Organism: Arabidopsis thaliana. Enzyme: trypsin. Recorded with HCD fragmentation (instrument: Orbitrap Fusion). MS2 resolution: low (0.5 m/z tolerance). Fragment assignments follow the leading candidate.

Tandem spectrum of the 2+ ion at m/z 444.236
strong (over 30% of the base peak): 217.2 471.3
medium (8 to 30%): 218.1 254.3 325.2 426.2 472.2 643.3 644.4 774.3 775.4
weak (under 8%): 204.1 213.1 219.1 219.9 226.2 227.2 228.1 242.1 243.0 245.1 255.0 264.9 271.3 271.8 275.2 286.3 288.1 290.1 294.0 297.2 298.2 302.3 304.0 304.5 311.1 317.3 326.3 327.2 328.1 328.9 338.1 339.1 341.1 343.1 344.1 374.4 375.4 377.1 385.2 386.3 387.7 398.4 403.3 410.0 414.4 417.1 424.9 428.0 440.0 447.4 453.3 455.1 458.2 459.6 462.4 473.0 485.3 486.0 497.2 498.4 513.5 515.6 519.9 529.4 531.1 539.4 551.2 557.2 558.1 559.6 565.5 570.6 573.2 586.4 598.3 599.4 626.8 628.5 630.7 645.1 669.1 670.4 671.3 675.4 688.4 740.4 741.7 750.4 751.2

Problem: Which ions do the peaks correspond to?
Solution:
218.1,y2
471.3,y5
586.4,y6
643.3,y7
774.3,y8
245.1,b2
302.3,b3
670.4,b7
453.3,y5-H2O
217.2,a2
472.2,y5 iso1
644.4,y7 iso1
775.4,y8 iso1

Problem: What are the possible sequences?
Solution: LMGDPGVAK
Estimated confidence: 0.99

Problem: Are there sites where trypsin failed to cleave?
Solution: No, none.

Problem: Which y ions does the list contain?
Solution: y2, y5, y6, y7 and y8.

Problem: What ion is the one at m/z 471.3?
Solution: The ion at m/z 471.3 is y5, corresponding to the last 5 residues (PGVAK), charge 1+.